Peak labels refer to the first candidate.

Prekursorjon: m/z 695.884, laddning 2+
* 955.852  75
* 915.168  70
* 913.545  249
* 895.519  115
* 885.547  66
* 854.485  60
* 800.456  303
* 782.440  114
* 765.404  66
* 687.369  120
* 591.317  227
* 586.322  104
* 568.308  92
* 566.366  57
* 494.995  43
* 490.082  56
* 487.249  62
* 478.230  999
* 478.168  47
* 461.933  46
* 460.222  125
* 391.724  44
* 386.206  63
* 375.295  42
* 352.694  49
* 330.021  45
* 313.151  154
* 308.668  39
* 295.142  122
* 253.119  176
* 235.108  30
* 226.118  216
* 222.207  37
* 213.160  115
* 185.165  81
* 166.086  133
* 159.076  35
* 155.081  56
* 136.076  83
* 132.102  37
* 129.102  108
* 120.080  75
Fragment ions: {"y1": 166.086, "y2": 253.119, "y5": 478.230, "y6": 591.317, "b4": 386.206, "b5": 487.249, "b6": 586.322, "b7": 687.369, "b8": 800.456, "b9": 913.545, "y2-H2O": 235.108, "y5-H2O": 460.222, "b6-H2O": 568.308, "b8-H2O": 782.440, "b8-H2O^2": 391.724, "b9-H2O": 895.519, "a9": 885.547, "int. PG": 155.081, "int. AS": 159.076, "int. PGA": 226.118, "int. PGAS": 313.151, "imm F": 120.080}
Ranking:
1. AGKETVTILPGASF, confident, 99%
Mods: none
Formula: C63H103N15O20
Theoretical neutral mass: 1389.7504 Da
Intensity explained: 74%
Bonds covered: 8 of 13
From protein: Succinyl-CoA:3-ketoacid coenzyme A transferase 1, mitochondrial (OXCT1, P55809)
Residues: 366-379
Species: Homo sapiens

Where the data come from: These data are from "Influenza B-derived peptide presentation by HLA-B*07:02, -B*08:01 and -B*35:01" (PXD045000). organism=Homo sapiens. Conditions of this sample: strain: C1R.B*07:02; material: B-lymphoblastoid cells; genotype: transfected with HLA-B*07:02; treatment: uninfected; extract: HLA class I peptides immunopurified with W6/32 antibody; fraction: pool 4. Protease digestion: not performed. Acquired on Q Exactive.